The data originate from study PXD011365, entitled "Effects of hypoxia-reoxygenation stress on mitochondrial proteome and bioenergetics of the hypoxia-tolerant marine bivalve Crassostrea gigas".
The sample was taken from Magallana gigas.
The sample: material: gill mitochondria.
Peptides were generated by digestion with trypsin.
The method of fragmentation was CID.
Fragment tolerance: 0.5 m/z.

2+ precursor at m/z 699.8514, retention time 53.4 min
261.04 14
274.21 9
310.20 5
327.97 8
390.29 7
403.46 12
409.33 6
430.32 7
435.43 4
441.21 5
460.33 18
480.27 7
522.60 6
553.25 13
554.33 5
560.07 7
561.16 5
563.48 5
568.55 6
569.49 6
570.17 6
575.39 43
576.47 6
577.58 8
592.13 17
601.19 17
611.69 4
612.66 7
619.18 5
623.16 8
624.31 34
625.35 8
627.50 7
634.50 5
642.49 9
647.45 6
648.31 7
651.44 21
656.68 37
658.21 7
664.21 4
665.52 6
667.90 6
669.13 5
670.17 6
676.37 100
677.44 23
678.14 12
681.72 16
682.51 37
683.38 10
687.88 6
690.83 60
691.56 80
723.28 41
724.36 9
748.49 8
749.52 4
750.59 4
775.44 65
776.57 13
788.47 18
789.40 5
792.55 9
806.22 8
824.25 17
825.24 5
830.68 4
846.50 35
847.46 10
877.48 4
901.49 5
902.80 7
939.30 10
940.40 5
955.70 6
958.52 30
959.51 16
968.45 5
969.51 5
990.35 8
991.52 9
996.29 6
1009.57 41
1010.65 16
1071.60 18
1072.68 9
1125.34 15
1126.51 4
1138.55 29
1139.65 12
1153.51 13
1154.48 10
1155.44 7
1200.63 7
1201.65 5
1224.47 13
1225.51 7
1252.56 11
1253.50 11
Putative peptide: FLEYAVTDGEVR [99%]
Modifications: none
Molecular formula: C63H95N15O21
Theoretical neutral mass: 1397.6827 Da
Precursor mass error: +4.0 ppm
Matched intensity: 45%
Bond coverage: 9 of 11
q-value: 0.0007
Order taken from the database: F1-L2, G9-E10
Fragment ions:
- 274.21: y(2)
- 390.29: b(3)
- 460.33: y(4)
- 553.25: b(4)
- 554.33: b(4) M+1
- 575.39: y(5)
- 576.47: y(5) M+1
- 624.31: b(5)
- 625.35: b(5) M+1
- 676.37: y(6)
- 677.44: y(6) M+1
- 690.83: parent-H2O++
- 723.28: b(6)
- 724.36: b(6) M+1
- 775.44: y(7)
- 776.57: y(7) M+1
- 846.50: y(8)
- 847.46: y(8) M+1
- 991.52: y(9)-H2O
- 1009.57: y(9)
- 1010.65: y(9) M+1
- 1138.55: y(10)
- 1139.65: y(10) M+1
- 1224.47: b(11)
- 1225.51: b(11) M+1